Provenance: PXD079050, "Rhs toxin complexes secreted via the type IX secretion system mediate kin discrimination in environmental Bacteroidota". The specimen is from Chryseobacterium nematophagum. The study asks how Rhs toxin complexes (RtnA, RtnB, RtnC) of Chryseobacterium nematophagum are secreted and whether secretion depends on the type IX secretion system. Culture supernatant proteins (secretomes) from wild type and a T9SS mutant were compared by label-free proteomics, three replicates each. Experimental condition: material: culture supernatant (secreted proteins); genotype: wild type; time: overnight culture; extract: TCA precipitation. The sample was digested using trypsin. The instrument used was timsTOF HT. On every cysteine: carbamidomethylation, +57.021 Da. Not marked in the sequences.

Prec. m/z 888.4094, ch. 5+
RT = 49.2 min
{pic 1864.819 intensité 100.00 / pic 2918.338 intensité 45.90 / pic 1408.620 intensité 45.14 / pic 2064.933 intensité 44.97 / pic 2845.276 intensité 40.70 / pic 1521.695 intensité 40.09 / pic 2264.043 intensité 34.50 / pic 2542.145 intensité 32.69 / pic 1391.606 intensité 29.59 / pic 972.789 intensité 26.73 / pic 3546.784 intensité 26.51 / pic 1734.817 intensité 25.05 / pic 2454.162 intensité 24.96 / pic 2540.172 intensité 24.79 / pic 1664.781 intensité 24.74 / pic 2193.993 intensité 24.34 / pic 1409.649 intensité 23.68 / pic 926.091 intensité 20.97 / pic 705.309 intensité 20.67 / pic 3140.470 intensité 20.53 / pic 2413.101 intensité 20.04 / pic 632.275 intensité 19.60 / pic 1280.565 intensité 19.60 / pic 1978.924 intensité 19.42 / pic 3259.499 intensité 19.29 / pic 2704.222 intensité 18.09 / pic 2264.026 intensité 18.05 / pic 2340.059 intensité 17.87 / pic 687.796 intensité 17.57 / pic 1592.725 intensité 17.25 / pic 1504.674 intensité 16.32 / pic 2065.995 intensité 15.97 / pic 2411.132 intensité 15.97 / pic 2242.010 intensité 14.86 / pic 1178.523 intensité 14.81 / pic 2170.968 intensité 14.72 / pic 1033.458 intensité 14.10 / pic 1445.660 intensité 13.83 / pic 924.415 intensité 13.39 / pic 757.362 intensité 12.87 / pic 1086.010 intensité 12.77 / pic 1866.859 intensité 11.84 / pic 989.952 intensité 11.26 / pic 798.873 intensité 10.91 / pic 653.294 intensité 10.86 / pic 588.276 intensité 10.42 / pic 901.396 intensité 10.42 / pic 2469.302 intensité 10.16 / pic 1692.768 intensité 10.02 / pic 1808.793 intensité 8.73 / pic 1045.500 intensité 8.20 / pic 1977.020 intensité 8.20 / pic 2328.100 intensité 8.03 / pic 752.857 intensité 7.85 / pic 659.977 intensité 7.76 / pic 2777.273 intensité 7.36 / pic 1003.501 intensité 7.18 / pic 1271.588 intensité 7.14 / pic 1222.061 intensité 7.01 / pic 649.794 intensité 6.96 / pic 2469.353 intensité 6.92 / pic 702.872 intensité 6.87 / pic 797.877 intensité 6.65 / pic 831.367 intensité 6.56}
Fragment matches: 1808.793: y16, 1978.924: y18, 989.952: y18++, 1033.458: y19++, 2193.993: y20, 2704.222: y24, 3259.499: y30, 831.367: b7, 1280.565: b11, 1408.620: b12, 1521.695: b13, 1592.725: b14, 1734.817: b16, 924.415: y17-H2O++, 3140.470: y29-H2O, 632.275: b11-NH3++, 1391.606: b12-NH3, 1504.674: b13-NH3, 1178.523: b21-NH3++, 1222.061: b22-NH3++, 1445.660: b26-H2O++
ID: RPN[Deamidated]GYNQSNFTQIAAAYEFAQSIGDYSTNSPNHHGTPPQ[Deamidated]R [0.25] / RPN[Deamidated]GYNQSNFTQIAAAYEFAQSIGDYSTN[Deamidated]SPNHHGTPPQR [0.20] / RPN[Deamidated]GYNQSNFTQIAAAYEFAQSIGDYSTNSPN[Deamidated]HHGTPPQR [0.15] / RPNGYNQ[Deamidated]SNFTQIAAAYEFAQSIGDYSTNSPNHHGTPPQ[Deamidated]R [0.05] / none of these [0.35]
The site of the modification is ambiguous.
Measured neutral mass: 4437.011 Da